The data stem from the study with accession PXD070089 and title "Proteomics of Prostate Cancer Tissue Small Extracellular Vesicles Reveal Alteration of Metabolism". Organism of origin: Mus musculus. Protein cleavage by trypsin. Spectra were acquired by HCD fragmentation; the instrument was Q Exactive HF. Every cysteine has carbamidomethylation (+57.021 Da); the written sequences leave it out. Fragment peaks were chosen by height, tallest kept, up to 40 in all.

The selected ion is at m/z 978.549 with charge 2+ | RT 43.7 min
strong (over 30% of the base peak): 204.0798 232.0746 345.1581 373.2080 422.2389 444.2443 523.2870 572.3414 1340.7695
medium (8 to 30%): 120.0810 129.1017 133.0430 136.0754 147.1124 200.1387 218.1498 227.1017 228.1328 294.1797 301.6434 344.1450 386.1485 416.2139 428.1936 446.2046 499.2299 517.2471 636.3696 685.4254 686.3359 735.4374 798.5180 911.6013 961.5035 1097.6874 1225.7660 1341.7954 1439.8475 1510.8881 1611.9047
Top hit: CALTAVDQSVLLLKPEAK
ID confidence: firm, 99%
Could also be: none in contention
Mods: only the fixed ones; Elemental formula: C86H150N22O27S; Matched intensity: 64%; Cleavages seen: 14 of 17; Protein: Pregnancy zone protein (Pzp, Q61838); Position in protein: 594-611; Species: Mus musculus; Precursor neutral mass: 1955.083 Da; Termini: one end was not made by the enzyme
Fragment ions:
147.1124: y1 +K
218.1498: y2 +A
444.2443: y4 +PE
572.3414: y5 +K
685.4254: y6 +L
798.5180: y7 +L
911.6013: y8 +L
1097.6874: y10 +SV
1225.7660: y11 +Q
1340.7695: y12 +D
1439.8475: y13 +V
1510.8881: y14 +A
1611.9047: y15 +T
232.0746: b2 +CA
345.1581: b3 +L
446.2046: b4 +T
517.2471: b5 +A
129.1017: y1-H2O
200.1387: y2-H2O
428.1936: b4-H2O
499.2299: b5-H2O
133.0430: a1
204.0798: a2
227.1017: PE internal